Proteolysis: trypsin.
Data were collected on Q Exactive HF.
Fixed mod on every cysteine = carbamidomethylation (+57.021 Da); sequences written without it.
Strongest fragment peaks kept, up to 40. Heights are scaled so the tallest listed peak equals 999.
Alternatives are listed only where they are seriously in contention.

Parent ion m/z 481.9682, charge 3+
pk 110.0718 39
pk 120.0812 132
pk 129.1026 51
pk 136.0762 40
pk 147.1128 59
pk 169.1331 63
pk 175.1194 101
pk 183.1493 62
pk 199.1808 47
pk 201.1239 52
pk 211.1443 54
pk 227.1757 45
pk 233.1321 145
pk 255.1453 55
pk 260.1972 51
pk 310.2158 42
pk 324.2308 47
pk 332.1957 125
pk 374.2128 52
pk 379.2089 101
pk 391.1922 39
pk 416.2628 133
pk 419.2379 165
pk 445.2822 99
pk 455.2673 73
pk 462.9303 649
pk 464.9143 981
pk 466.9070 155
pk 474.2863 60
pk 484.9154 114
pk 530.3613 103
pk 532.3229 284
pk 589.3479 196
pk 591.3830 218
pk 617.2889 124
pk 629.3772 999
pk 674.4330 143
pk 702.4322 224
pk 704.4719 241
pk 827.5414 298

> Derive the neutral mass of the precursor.
Neutral mass: 1442.883 Da; formula: (m/z − 1.00728) × 3.

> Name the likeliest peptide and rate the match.
1. LQHPLLLPLFPR (high, 99%)

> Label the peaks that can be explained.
{"175.12": "y1", "419.24": "y3", "532.32": "y4", "629.38": "y5", "379.21": "b3", "589.35": "b5", "702.43": "b6", "255.15": "y2-NH3", "674.43": "a6", "324.23": "internal PLL", "455.27": "internal PLFP", "110.07": "H immonium", "120.08": "F immonium"}

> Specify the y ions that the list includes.
y1, y3, y4 and y5.

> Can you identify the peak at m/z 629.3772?
Ion: y5. m/z: 629.3772. Corresponds to the last 5 residues (PLFPR), charge 1+.